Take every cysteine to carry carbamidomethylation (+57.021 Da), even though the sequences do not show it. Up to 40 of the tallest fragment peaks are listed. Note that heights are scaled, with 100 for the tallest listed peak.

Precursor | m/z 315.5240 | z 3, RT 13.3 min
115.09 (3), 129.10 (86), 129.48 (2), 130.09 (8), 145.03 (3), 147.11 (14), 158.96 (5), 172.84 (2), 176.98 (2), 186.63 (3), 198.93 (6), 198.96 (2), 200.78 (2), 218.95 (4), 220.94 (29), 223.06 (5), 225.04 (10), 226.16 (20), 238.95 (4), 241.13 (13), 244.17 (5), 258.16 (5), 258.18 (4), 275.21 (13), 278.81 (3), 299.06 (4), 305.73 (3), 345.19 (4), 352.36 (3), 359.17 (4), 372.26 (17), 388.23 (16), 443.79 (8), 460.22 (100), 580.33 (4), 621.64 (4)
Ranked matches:
#1 TRSDLPKK	99%
PTMs: none
Error: +5.4 ppm
Share of listed intensity explained: 69%
Bond coverage: 6 of 7
From protein: ATP-dependent Clp protease proteolytic subunit (clpP, A0AA87NTZ6)
Residues: 195-202
Precursor neutral mass: 943.550 Da
Order taken from the database: T1-R2
Annotation: {"460.22": "b4", "129.10": "y1-18", "226.16": "internal-PK", "372.26": "y3", "147.11": "y1", "241.13": "b2-17", "275.21": "y2", "130.09": "y1-17", "258.16": "b2", "359.17": "internal-RSD", "258.18": "y2-17", "345.19": "b3", "186.63": "y3^2"}

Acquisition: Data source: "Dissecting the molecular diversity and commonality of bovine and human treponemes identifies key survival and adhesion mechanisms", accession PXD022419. Conditions of this sample: organism: Treponema sp. T19; material: cell pellet. Peptides were produced with trypsin as the protease. These spectra were measured on Q Exactive.